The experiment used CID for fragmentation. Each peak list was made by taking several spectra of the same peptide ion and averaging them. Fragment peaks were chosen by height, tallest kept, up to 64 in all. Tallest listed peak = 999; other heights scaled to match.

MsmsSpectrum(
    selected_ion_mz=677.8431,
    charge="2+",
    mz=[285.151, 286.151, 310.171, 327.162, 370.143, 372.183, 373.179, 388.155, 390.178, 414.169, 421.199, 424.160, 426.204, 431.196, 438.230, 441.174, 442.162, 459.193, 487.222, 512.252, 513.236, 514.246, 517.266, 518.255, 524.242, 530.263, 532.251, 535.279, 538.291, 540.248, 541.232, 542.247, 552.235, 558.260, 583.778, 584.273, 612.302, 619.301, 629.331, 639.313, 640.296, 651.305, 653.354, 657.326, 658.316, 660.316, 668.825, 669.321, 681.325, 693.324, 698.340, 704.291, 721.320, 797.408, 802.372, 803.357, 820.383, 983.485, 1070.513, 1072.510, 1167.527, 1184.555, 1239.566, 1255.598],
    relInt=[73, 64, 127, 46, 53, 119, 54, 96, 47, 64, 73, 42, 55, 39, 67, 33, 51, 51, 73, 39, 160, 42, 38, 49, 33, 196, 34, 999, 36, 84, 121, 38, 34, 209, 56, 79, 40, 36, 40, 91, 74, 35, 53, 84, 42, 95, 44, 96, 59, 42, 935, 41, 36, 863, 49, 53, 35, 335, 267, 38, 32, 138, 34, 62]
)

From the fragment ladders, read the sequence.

With m/z 677.8431 and charge 2+, the precursor has a neutral mass of 1353.672 Da.

y ions read from the C-terminal end; the starting point is water plus a proton (19.018):
y2 310.171: +291.153 = a gap, perhaps K + Y
y3 438.230: +128.059 = Q
y4 535.279: +97.049 = P
y5 698.340: +163.061 = Y
y6 797.408: +99.068 = V
y7 983.485: +186.077 = W
y8 1070.513: +87.028 = S
y9 1184.555: +114.042 = N
y10 1255.598: +71.043 = A
MH+ exceeds the last y ion by 99.08, corresponding to V

b series from the N-terminal end, starting value H+ (1.007):
b 285.151: +284.144 = a gap, perhaps F + H, or Q + R
b 372.183: +87.032 = S
b 558.260: +186.077 = W
b 657.326: +99.066 = V
b 820.383: +163.057 = Y

Together the steps give VANSWVYPQ<gap 291.153>, with each open stretch written as its mass.

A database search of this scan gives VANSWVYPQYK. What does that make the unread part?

291.153 Da is YK, whose residues add up to 291.158.
The peptide's calculated mass is 1353.672 Da.

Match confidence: 0.99
Peak labels: 285.151 b3 | 286.151 WV internal | 310.171 y2 | 370.143 NSW-H2O internal | 372.183 b4 | 373.179 SWV internal | 388.155 NSW internal | 421.199 y3-NH3 | 438.230 y3 | 459.193 ANSW internal | 487.222 NSWV internal | 517.266 y4-H2O | 518.255 y4-NH3 | 530.263 a5 | 535.279 y4 | 540.248 b5-H2O | 541.232 b5-NH3 | 552.235 YPQY internal | 558.260 b5 | 583.778 y9-H2O²⁺ | 584.273 y9-NH3²⁺ | 619.301 y10-H2O²⁺ | 629.331 a6 | 639.313 b6-H2O | 640.296 b6-NH3 | 657.326 b6 | 668.825 precursor-H2O²⁺ | 669.321 precursor-NH3²⁺ | 698.340 y5 | 797.408 y6 | 802.372 b7-H2O | 803.357 b7-NH3 | 820.383 b7 | 983.485 y7 | 1070.513 y8 | 1167.527 y9-NH3 | 1184.555 y9 | 1255.598 y10